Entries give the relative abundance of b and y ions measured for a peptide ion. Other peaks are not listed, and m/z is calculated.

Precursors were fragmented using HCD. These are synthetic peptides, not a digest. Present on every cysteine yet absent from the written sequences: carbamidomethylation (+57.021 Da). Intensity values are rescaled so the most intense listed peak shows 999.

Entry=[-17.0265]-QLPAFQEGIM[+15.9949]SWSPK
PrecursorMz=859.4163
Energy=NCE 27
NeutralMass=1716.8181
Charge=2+
> (1396.657;30) = y12
> (1325.620;130) = y11
> (1178.551;330) = y10
> (1114.524;70) = b10
> (1050.492;390) = y9
> (921.450;320) = y8
> (864.428;30) = y7
> (854.404;50) = b8
> (797.383;90) = b7
> (751.344;130) = y6
> (747.358;999) = y13++
> (668.340;70) = b6
> (663.313;50) = y11++
> (604.309;110) = y5
> (540.282;170) = b5
> (517.277;40) = y4
> (393.213;380) = b4
> (331.198;310) = y3
> (322.176;200) = b3
> (244.166;300) = y2
> (147.113;70) = y1
//

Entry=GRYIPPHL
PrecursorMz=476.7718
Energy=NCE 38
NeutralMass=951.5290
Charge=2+
> (587.330;60) = b5
> (490.277;999) = b4
> (463.266;100) = y4
> (411.224;30) = b7++
> (377.193;130) = b3
> (366.214;80) = y3
> (342.695;60) = b6++
> (294.169;739) = b5++
> (269.161;130) = y2
> (245.642;30) = b4++
> (214.130;90) = b2
> (132.102;240) = y1
//

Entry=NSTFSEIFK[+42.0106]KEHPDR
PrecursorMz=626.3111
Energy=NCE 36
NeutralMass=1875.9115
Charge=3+
> (1427.728;110) = y11
> (1340.696;80) = y10
> (1211.653;200) = y9
> (1098.569;809) = y8
> (951.501;719) = y7
> (838.426;310) = y13++
> (787.902;280) = y12++
> (781.395;849) = y6
> (714.367;769) = y11++
> (670.852;190) = y10++
> (653.300;579) = y5
> (606.330;539) = y9++
> (549.788;729) = y8++
> (524.258;979) = y4
> (476.254;310) = y7++
> (387.199;999) = y3
> (202.082;470) = b2
> (175.119;689) = y1
//

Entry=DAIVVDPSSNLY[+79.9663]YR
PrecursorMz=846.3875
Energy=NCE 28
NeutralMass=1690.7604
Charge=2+
> (1392.620;120) = y11
> (1293.551;330) = y10
> (1194.483;400) = y9
> (1079.456;999) = y8
> (982.403;100) = y7
> (895.371;40) = y6
> (808.339;20) = y5
> (694.296;20) = y4
> (597.745;20) = y9++
> (581.212;50) = y3
> (540.232;110) = y8++
> (498.292;50) = b5
> (399.224;360) = b4
> (300.155;689) = b3
> (187.071;100) = b2
> (175.119;20) = y1
//

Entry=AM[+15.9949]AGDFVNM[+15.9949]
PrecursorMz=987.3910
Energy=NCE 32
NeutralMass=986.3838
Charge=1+
> (708.302;170) = b7
> (609.234;519) = b6
> (526.233;110) = y4
> (462.165;430) = b5
> (379.165;190) = y3
> (347.138;150) = b4
> (290.117;220) = b3
> (280.096;999) = y2
> (219.080;490) = b2
> (166.053;250) = y1
//